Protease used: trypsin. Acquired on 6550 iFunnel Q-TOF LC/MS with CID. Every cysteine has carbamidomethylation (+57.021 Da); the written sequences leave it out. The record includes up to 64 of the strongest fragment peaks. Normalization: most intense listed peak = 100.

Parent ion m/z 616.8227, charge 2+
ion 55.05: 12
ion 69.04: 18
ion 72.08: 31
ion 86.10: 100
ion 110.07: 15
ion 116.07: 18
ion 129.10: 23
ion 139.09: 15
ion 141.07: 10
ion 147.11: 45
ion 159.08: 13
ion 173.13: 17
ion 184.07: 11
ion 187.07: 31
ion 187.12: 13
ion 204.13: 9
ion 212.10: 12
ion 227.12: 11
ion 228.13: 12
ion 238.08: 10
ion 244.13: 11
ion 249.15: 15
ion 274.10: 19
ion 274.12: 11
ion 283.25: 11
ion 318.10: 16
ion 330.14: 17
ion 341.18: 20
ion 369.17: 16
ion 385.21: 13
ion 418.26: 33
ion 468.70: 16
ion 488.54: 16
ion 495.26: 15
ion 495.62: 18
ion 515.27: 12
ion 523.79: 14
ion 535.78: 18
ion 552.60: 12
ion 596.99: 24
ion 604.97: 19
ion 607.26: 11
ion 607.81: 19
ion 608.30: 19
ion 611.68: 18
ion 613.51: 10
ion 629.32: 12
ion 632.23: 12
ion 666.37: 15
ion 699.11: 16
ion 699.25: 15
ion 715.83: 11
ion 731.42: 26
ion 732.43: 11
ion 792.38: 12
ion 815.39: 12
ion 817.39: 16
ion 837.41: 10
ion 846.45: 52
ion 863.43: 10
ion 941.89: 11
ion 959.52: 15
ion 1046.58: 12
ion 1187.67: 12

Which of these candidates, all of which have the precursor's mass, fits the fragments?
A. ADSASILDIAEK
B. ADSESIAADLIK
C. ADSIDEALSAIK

C
Matches among the b and y ions: 5 for A, 5 for B and 9 for C.

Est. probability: 99%
What each peak is: {"L/I immonium": 86.10, "y8": 846.45, "y1": 147.11, "y4": 418.26, "b2": 187.07, "y7": 731.42, "y1-H2O": 129.10, "p-NH3^2": 608.30, "p-H2O^2": 607.81, "b3": 274.10, "b4-H2O": 369.17, "y10^2": 523.79, "a2": 159.08, "b8": 815.39, "y10-NH3^2": 515.27, "y10": 1046.58}